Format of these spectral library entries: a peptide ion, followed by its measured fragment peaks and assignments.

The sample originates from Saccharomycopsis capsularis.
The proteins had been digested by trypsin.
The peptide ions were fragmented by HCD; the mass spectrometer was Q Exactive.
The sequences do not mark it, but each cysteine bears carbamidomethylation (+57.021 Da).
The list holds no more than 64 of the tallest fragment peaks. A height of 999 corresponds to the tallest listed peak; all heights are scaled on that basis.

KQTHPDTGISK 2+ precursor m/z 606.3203
110.071[933] = imm H
129.102[999] = y1-H2O
130.086[253] = y1-NH3
138.065[63]
140.070[50]
147.112[339] = y1
195.086[93]
198.123[70]
212.102[131]
216.134[265] = y2-H2O
226.155[49]
234.144[288] = y2
235.118[51] = int HP
239.114[171] = int TH
239.149[92] = b2-H2O
240.133[63] = b2-NH3
244.164[242]
257.161[53] = b2
322.151[51]
323.145[56]
331.149[117]
332.132[62]
349.160[147] = int QTH-H2O
350.141[153]
355.117[112]
362.238[73]
367.171[68] = int QTH
371.154[80] = int PDTG
400.264[56]
456.242[116]
484.234[97] = int PDTGI
488.275[86] = y5-NH3
491.767[120]
495.266[170] = b4
497.279[78]
497.784[82]
505.295[151] = y5
524.257[53] = b10-H2O 2+
533.263[92] = b10 2+
541.307[55]
542.307[81]
542.772[68]
552.295[56]
553.260[49]
561.235[49]
587.296[66]
588.302[165]
588.794[90]
596.799[83]
597.311[202] = p-H2O 2+
597.812[445] = p-NH3 2+
598.306[115]
633.388[150]
699.361[87] = y7-H2O
707.341[56] = b6
717.376[345] = y7
755.446[66]
833.376[57]
845.469[350]
854.422[62] = y8
856.497[166]
902.410[49]
955.471[115] = y9
978.486[70] = b9
Reliability: 0.99

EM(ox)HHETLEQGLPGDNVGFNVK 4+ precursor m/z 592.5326
101.071[185] = imm Q
102.055[146] = a1
110.071[323] = imm H
120.081[445] = imm F
129.066[142]
129.102[424] = y1-H2O
130.086[229] = y1-NH3
136.075[181]
147.113[321] = y1
155.081[169]
157.133[731]
173.128[138]
177.102[152]
185.128[751]
185.164[306]
186.087[149]
186.123[174]
205.097[164]
213.159[151]
239.094[135]
240.133[160]
242.149[209]
246.181[151] = y2
261.156[218]
270.108[464] = int PGD
285.009[183]
299.063[164]
302.151[131]
311.171[503]
319.140[231] = int GFN
329.181[393]
332.194[134] = y6 2+
355.069[642]
360.224[121] = y3
367.124[167]
382.145[120] = b6-H2O 2+
384.151[631] = int PGDN
403.229[284]
414.268[176]
424.257[234]
438.687[123] = b7-H2O 2+
442.265[168]
503.207[159] = b8-H2O 2+
512.216[295] = b8 2+
515.251[126] = y10-NH3 2+
520.727[125]
523.767[490] = y10 2+
564.314[999] = y5
573.333[178]
576.243[246] = b9 2+
595.748[249] = b10-H2O 2+
604.752[667] = b10 2+
630.355[720]
631.351[244]
743.437[957]
744.430[328]
856.523[203]
949.461[128]
1000.582[457]
1001.560[260]
1023.413[134] = b8
1046.515[208] = y10
1071.623[199]
1072.586[125]
Reliability: 0.98